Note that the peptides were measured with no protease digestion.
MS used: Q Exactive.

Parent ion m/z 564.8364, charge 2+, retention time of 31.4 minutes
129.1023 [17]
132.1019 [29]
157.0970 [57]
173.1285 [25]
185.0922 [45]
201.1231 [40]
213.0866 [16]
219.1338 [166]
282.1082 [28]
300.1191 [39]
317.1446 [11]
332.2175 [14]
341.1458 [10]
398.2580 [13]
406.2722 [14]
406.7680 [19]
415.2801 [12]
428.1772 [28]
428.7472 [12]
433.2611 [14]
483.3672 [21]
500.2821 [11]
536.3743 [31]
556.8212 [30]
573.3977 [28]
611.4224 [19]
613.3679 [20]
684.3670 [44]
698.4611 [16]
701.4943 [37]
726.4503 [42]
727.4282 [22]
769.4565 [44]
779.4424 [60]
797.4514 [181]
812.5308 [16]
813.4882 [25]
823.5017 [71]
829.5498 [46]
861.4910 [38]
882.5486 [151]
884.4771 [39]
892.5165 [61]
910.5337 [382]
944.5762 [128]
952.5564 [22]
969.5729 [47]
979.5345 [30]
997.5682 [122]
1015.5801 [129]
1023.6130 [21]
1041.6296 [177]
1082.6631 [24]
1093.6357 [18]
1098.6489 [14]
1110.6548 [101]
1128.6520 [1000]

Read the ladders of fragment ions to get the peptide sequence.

The 2+ precursor at m/z 564.8364 corresponds to a neutral mass of 1127.658 Da.

In the y series, reading runs from the C-terminus and begins at water plus a proton (19.018):
y1 132.1019: +113.0841 = L/I
y2 219.1338: +87.0319 = S
y3 332.2175: +113.0837 = L/I
y5 573.3977: +241.1802 = a gap, perhaps K + L/I
y6 701.4943: +128.0966 = K
y7 829.5498: +128.0555 = Q
y8 944.5762: +115.0264 = D
y9 1041.6296: +97.0534 = P
End of the y ladder to MH+: 87.04 = S

b ions read from the N-terminal end; the starting point is a proton (1.007):
b2 185.0922: +184.0849 = a gap, perhaps P + S
b3 300.1191: +115.0269 = D
b4 428.1772: +128.0581 = Q
b6 684.3670: +256.1898 = perhaps K + K
b7 797.4514: +113.0844 = L/I
b8 910.5337: +113.0823 = L/I
b9 997.5682: +87.0345 = S
How far from the last b ion to MH+ minus water? 113.09 = L/I

Across the two ladders, b 684.3670 to the complement of y 573.3977: 128.09 = K

Peptide: SPDQKKIISL | calculated mass: 1127.655 Da. The ladders do not distinguish L from I.

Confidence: 0.99
Explained peaks: 132.1019 -> y1, 219.1338 -> y2, 332.2175 -> y3, 573.3977 -> y5, 701.4943 -> y6, 829.5498 -> y7, 415.2801 -> y7²⁺, 944.5762 -> y8, 1041.6296 -> y9, 185.0922 -> b2, 300.1191 -> b3, 428.1772 -> b4, 684.3670 -> b6, 797.4514 -> b7, 910.5337 -> b8, 997.5682 -> b9, 201.1231 -> y2-H2O, 812.5308 -> y7-NH3, 406.2722 -> y7-H2O²⁺, 406.7680 -> y7-NH3²⁺, 1023.6130 -> y9-H2O, 282.1082 -> b3-H2O, 779.4424 -> b7-H2O, 892.5165 -> b8-H2O, 157.0970 -> a2, 769.4565 -> a7, 969.5729 -> a9, 213.0866 -> PD internal, 341.1458 -> PDQ internal, 483.3672 -> KKII internal, 500.2821 -> DQKK internal